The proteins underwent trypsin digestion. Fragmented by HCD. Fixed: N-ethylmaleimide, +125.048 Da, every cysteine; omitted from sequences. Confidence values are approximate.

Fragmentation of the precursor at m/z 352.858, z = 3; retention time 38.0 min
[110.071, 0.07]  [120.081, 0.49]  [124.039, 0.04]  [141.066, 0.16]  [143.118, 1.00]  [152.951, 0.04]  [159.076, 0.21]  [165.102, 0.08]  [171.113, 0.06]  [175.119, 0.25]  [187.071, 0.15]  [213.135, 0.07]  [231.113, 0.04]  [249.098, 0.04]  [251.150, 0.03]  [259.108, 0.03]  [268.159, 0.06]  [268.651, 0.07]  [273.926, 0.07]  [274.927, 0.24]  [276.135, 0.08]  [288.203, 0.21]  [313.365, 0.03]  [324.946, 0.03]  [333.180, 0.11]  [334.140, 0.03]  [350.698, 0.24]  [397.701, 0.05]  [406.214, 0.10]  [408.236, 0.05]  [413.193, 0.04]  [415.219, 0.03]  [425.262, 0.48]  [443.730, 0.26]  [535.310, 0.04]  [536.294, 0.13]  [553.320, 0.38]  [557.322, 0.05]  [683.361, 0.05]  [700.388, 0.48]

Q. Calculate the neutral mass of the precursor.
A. The value is 1055.552 Da, the product of (m/z − 1.00728) and 3.

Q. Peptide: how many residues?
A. Number of residues: 9.

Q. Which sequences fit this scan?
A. GIGEFQHLR (99%)

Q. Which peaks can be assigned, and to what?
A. 175.119 = y1+ +R, 288.203 = y2+ +L, 425.262 = y3+ +H, 213.135 = y3++, 553.320 = y4+ +Q, 700.388 = y5+ +F, 350.698 = y5++, 415.219 = y6++ +E, 443.730 = y7++ +G, 171.113 = b2+ +GI, 408.236 = y3-NH3+, 535.310 = y4-H2O+, 536.294 = y4-NH3+, 268.651 = y4-NH3++, 683.361 = y5-NH3+, 406.214 = y6-H2O++, 143.118 = a2+, 159.076 = int GE-CO, 187.071 = int GE, 251.150 = int HL, 276.135 = int FQ, 334.140 = int GEF, 413.193 = int FQH, 110.071 = imm. H, 120.081 = imm. F

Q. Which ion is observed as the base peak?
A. The signal at m/z 143.118 corresponds to a2+, namely the first 2 residues (GI), charge 1+, minus CO.